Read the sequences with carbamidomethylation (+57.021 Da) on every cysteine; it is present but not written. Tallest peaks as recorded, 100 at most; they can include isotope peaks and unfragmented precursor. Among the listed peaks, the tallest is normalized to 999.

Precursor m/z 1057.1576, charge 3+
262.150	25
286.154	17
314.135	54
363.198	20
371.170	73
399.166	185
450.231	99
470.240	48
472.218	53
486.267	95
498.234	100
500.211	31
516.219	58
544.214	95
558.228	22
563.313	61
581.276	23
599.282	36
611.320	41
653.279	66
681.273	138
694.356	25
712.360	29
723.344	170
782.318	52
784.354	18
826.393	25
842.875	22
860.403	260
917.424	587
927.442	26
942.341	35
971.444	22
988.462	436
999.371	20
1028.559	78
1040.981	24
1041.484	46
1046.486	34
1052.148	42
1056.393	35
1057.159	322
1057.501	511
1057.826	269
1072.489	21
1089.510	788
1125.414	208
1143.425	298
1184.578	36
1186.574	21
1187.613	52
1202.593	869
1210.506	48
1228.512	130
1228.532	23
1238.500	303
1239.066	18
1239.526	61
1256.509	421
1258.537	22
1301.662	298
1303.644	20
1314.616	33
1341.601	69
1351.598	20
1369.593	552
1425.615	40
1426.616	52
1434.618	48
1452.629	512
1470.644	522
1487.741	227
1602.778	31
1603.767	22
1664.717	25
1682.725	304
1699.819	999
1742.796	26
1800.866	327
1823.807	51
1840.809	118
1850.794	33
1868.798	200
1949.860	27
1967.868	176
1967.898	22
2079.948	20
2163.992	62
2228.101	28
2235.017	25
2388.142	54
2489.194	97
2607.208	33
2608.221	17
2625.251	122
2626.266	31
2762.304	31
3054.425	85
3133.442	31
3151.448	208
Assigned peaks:
262.150: y2
363.198: y3
450.231: y4
563.313: y5
723.344: y6
860.403: y7
917.424: y8
988.462: y9
1089.510: y10
1202.593: y11
1301.662: y12
1487.741: y13
1602.778: y14
1699.819: y15
1800.866: y16
2228.101: y21
2388.142: y22
2489.194: y23
3054.425: y28
544.214: b5
681.273: b6
782.318: b7
999.371: b9
1143.425: b11
1256.509: b12
1369.593: b13
1470.644: b14
784.354: b15(2+)
1682.725: b16
1868.798: b17
1967.868: b18
1040.981: b19(2+)
971.444: y9-NH3
1072.489: y10-NH3
1184.578: y11-H2O
1125.414: b11-H2O
1238.500: b12-H2O
1452.629: b14-H2O
1664.717: b16-H2O
1850.794: b17-H2O
1949.860: b18-H2O
2163.992: b20-H2O
2235.017: b21-H2O
516.219: a5
653.279: a6
1228.512: a12
1341.601: a13
1840.809: a17
1057.159: p(3+)
286.154: internal WV
314.135: internal TPD
399.166: internal PDW
498.234: internal PDWV
500.211: internal TPDW
611.320: internal PDWVL
1041.484: b19(2+) 13C
1057.501: p(3+) 13C
1057.826: p(3+) 13C2
Leading candidate: DGSFHHTCGGSLITPDWVLTAGHCISTSR, 0.99
Calculated mass: 3168.4506 Da; Taxon: Mus musculus; Order not fixed by the main ion series: G2-H5, G10-S11, S28-R29

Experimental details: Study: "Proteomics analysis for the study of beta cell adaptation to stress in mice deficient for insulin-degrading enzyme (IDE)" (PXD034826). Species sampled: Mus musculus. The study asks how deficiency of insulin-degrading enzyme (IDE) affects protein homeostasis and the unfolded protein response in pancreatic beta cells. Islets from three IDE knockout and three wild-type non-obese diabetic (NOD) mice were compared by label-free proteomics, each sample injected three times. Sample conditions: strain: NOD; material: pancreatic islets. The digest was prepared with trypsin. MS instrument: timsTOF. Fragment peaks have been charge-reduced to 1+ wherever their charge could be determined.